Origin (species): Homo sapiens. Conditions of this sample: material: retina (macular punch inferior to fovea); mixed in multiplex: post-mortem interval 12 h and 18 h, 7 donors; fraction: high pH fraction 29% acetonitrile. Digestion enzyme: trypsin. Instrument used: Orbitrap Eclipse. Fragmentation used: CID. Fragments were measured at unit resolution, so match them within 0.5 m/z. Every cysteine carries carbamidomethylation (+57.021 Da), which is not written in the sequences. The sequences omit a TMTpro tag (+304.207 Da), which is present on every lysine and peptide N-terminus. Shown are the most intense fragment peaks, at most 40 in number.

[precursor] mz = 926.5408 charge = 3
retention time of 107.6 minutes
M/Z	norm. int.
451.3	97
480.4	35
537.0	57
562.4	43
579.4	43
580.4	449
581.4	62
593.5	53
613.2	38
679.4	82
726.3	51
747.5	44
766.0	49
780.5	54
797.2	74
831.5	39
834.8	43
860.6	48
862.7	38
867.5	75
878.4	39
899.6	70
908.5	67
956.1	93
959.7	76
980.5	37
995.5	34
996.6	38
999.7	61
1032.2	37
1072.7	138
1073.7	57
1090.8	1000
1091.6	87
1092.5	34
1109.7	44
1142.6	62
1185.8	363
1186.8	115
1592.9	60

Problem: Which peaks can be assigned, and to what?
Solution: 451.3: y1, 562.4: y2-H2O, 580.4: y2, 581.4: y2+i, 679.4: y3, 747.5: b4, 780.5: y4, 797.2: y12(2+), 860.6: b5, 867.5: y5, 899.6: b14(2+), 956.1: b15(2+), 980.5: y6, 999.7: b16(2+), 1072.7: b7 or y17(2+), 1090.8: b18-H2O(2+), 1109.7: y7, 1185.8: b8, 1186.8: b8+i, 1592.9: y12

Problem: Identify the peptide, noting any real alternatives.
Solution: ELSLLVLLPDDGVELSTVEK - confident, 99%

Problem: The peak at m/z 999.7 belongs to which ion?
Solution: Assignment for m/z 999.7: b16(2+), i.e. the first 16 residues (ELSLLVLLPDDGVELS), charge 2+.